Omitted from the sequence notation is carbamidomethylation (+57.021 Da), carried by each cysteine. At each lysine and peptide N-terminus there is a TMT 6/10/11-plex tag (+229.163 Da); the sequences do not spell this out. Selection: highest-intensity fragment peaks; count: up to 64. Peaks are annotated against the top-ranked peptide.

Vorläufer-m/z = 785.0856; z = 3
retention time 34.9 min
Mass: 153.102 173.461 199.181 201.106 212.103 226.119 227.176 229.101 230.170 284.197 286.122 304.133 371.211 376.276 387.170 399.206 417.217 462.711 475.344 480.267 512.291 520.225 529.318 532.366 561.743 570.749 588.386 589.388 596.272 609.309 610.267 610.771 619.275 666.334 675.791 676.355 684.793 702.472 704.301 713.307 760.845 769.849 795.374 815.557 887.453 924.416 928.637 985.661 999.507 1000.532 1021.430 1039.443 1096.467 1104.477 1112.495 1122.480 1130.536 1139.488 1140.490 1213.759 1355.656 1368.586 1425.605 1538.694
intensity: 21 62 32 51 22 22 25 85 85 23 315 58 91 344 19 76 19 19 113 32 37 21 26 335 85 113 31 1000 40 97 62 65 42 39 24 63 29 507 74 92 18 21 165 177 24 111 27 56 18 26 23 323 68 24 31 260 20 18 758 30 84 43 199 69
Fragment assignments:
LL-CO internal	199.181
PM-CO internal	201.106
LL internal	227.176
PM internal	229.101
cleaved tag	230.170
GLL internal	284.197
PMG internal	286.122
y1+	376.276
TPMG internal	387.170
PMGL internal	399.206
y2+	475.344
b2+	480.267
PMGLL internal	512.291
y3+	532.366
y4+	589.388
b3+	609.309
b4+	666.334
y5+	702.472
b5+	795.374
y6+	815.557
b6+	924.416
y7+	928.637
y8+	985.661
b7-H2O+	1021.430
b7+	1039.443
a8+	1112.495
b8-H2O+	1122.480
b8+	1140.490
y10+	1213.759
b10+	1368.586
b11+	1425.605
b12+	1538.694
Best hit: SYEGEEDTPMGLLLGGVK, probability 0.99
PTMs: only the fixed ones; Molecular formula: C98[13C]8H171N21[15N]2O34S; Precursor error: +2.6 ppm; Explained intensity: 80%; Bonds covered: 15 of 17; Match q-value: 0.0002; Taxon: Homo sapiens; Neutral mass: 2352.235 Da; Order taken from the database: S1-Y2, P9-M10

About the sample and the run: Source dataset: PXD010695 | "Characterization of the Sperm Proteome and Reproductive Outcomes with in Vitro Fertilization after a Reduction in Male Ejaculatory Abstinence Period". Taxon: Homo sapiens. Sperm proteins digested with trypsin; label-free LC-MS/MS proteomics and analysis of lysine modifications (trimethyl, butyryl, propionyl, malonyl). Sample conditions: material: sperm from semen; clinical group: normal. The protease here was trypsin. MS instrument: Orbitrap Fusion | fragmentation: HCD.